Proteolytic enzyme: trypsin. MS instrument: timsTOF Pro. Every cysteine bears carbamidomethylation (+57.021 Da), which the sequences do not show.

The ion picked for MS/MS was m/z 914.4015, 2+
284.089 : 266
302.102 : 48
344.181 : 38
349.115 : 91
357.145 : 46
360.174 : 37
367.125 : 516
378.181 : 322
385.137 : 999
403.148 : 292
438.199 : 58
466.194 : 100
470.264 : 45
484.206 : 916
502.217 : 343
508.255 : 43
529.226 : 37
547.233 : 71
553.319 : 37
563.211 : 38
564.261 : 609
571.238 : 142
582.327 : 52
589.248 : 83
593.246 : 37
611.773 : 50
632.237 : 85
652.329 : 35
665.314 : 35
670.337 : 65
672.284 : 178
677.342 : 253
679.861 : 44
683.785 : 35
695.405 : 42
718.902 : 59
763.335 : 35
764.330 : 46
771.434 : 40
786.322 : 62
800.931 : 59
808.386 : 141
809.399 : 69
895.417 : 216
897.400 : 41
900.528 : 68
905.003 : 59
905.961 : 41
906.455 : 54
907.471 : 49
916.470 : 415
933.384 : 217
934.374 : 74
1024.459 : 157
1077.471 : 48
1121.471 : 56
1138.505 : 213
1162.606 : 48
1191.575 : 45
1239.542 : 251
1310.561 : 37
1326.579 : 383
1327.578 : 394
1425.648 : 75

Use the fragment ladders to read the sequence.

The neutral mass is 1826.788 Da for the 2+ precursor at m/z 914.4015.

Take water plus a proton (19.018) as the start and read the y series from the C-terminus:
y ion 378.181: +359.163 = a gap of unknown composition
y ion 564.261: +186.080 = W
y ion 677.342: +113.081 = L/I
y ion 808.386: +131.044 = M
y ion 895.417: +87.031 = S
y ion 1024.459: +129.042 = E
y ion 1138.505: +114.046 = N
y ion 1239.542: +101.037 = T
y ion 1326.579: +87.037 = S
y ion 1425.648: +99.069 = V
Interval from the last y ion to the full peptide (MH+): 402.15 = a gap of unknown composition

In the b series, reading runs from the N-terminus and begins at a proton (1.007):
b ion 302.102: +301.095 = a gap that may be D + W (this step gives no order)
b ion 403.148: +101.046 = T
b ion 502.217: +99.069 = V
b ion 589.248: +87.031 = S
b ion 933.384: +344.136 = a gap of unknown composition

Sequence with mass gaps: <301.095>TVSTNESMLW<359.163>. Any L could be I.

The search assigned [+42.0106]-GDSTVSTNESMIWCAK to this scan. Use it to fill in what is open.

[+42.0106]-GDS accounts for the 301.095 gap (calc. 301.091).
C[+57.0215]AK accounts for the 359.163 gap (calc. 359.163).
Total: 1826.782 Da calculated, 1826.788 Da from the precursor.

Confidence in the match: 0.99
Marked peaks: 378.18 -> y3 +CAK, 564.26 -> y4 +W, 677.34 -> y5 +I, 808.39 -> y6 +M, 895.42 -> y7 +S, 1024.46 -> y8 +E, 1138.51 -> y9 +N, 1239.54 -> y10 +T, 1326.58 -> y11 +S, 1425.65 -> y12 +V, 302.10 -> b3 +[+42.0106]-GDS, 403.15 -> b4 +T, 502.22 -> b5 +V, 589.25 -> b6 +S, 933.38 -> b9 +TNE, 547.23 -> y4-NH3, 1121.47 -> y9-NH3, 611.77 -> y10-NH3²⁺, 284.09 -> b3-H2O, 385.14 -> b4-H2O, 484.21 -> b5-H2O, 571.24 -> b6-H2O, 672.28 -> b7-H2O, 786.32 -> b8-H2O, 1327.58 -> y11 M+1